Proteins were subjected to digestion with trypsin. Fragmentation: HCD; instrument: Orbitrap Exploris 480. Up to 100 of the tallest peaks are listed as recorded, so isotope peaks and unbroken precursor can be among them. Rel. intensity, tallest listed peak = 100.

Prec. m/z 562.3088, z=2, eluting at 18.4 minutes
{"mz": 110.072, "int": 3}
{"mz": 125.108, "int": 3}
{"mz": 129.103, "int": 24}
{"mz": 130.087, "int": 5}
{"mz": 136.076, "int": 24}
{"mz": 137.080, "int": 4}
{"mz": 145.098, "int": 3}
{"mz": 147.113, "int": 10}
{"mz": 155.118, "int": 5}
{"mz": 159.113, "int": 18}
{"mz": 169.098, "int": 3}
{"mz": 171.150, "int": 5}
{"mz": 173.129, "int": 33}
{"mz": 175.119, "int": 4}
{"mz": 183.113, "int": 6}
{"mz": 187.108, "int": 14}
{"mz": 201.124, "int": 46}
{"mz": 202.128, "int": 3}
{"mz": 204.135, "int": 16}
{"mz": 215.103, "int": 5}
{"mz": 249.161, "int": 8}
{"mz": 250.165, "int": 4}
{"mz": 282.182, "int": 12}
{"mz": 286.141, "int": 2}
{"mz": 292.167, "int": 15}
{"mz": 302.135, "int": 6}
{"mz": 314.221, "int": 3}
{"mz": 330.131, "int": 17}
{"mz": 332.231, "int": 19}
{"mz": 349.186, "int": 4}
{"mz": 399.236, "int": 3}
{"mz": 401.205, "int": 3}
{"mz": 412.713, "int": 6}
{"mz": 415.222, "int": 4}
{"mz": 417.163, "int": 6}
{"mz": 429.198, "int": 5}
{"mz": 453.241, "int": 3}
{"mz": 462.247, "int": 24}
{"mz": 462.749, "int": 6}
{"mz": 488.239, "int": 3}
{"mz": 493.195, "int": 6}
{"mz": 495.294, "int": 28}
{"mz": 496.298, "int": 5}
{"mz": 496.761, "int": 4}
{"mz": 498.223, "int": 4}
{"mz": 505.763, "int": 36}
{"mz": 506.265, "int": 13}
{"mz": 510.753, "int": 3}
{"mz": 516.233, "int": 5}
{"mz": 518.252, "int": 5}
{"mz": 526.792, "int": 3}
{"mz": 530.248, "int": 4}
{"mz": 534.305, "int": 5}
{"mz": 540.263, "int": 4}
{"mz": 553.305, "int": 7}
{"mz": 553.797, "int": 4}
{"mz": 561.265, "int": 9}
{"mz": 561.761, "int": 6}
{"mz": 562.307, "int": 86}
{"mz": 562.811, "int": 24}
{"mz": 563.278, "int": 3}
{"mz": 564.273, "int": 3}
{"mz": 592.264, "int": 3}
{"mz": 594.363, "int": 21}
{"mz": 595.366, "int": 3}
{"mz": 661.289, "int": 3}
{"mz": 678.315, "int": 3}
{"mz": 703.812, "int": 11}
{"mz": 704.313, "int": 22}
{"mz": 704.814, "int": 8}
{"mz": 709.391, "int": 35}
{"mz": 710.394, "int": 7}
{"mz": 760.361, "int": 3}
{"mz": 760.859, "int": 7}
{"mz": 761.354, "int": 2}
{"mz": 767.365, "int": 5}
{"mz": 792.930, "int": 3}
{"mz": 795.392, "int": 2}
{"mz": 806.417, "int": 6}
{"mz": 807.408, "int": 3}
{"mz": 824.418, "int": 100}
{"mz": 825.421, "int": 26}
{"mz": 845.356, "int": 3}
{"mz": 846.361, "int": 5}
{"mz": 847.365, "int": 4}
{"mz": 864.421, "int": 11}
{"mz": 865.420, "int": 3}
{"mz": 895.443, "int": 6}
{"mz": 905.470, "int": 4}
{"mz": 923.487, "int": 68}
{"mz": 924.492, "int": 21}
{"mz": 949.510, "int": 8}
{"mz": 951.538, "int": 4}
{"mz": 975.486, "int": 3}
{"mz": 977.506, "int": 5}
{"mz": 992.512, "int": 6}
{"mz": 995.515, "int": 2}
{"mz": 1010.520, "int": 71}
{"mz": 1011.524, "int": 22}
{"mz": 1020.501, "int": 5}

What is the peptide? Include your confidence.
LSVDDVYKGK
Estimated probability: 99%

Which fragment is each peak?
y7 = 824.418, precursor²⁺ = 562.307, y9 = 1010.520, y8 = 923.487, b2 = 201.124, y9²⁺ = 505.763, y6 = 709.391, a2 = 173.129, y4 = 495.294, y7 iso1 = 825.421, y8²⁺ = 462.247, immonium Y = 136.076, precursor²⁺ iso1 = 562.811, y1-H2O = 129.103, y9 iso1 = 1011.524, y5 = 594.363, y8 iso1 = 924.492, y3 = 332.231, internal-VDD = 330.131, y2 = 204.135, internal-YK = 292.167, y2-NH3 = 187.108, internal-DVYK = 506.265, b3-H2O = 282.182, y1 = 147.113, y6 iso1 = 710.394, precursor-H2O²⁺ = 553.305, internal-DDVY = 493.195, y9-H2O = 992.512, y8²⁺ iso1 = 462.749, y7²⁺ = 412.713, b2-H2O = 183.113, internal-SVDD = 417.163, internal-SVD = 302.135, y1-NH3 = 130.087, y4 iso1 = 496.298, internal-VDDV = 429.198, internal-VD = 215.103, b9 = 977.506, b4 = 415.222, immonium Y iso1 = 137.080, y9-H2O²⁺ = 496.761, internal-YKG = 349.186, b5 = 530.248, y8-H2O = 905.470, precursor-NH3²⁺ = 553.797, y5 iso1 = 595.366, y3-H2O = 314.221, y8-H2O²⁺ = 453.241, b2 iso1 = 202.128